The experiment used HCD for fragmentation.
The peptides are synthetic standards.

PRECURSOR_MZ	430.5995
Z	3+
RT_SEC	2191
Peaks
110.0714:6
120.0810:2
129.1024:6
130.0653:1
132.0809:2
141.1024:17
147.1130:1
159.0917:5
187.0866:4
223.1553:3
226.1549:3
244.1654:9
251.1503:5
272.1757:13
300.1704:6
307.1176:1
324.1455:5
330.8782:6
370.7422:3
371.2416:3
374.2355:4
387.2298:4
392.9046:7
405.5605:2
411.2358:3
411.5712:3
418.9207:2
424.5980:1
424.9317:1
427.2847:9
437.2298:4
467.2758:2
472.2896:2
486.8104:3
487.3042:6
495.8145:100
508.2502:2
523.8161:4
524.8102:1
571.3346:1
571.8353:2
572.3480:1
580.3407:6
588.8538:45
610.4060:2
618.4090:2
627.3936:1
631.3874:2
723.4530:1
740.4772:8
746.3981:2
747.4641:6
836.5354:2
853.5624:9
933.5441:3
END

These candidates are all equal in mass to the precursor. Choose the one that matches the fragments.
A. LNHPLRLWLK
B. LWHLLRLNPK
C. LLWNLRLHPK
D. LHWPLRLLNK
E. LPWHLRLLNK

B

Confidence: very strong
What each peak is: 110.0714 is imm(H), 129.1024 is y1-H2O, 147.1130 is y1, 159.0917 is imm(W), 223.1553 is internal-HL-CO, 226.1549 is y2-H2O, 244.1654 is y2, 251.1503 is internal-HL, 272.1757 is a2, 300.1704 is b2, 324.1455 is internal-WH, 330.8782 is y8(3+), 370.7422 is y6(2+), 392.9046 is y9(3+), 424.5980 is p-H2O(3+), 424.9317 is p-H2O(3+)+i, 427.2847 is y7(2+), 437.2298 is b3, 487.3042 is y8-NH3(2+), 495.8145 is y8(2+), 523.8161 is b8(2+), 572.3480 is b9(2+), 580.3407 is y9-NH3(2+), 588.8538 is y9(2+), 627.3936 is y5, 723.4530 is y6-NH3, 740.4772 is y6, 836.5354 is y7-NH3, 853.5624 is y7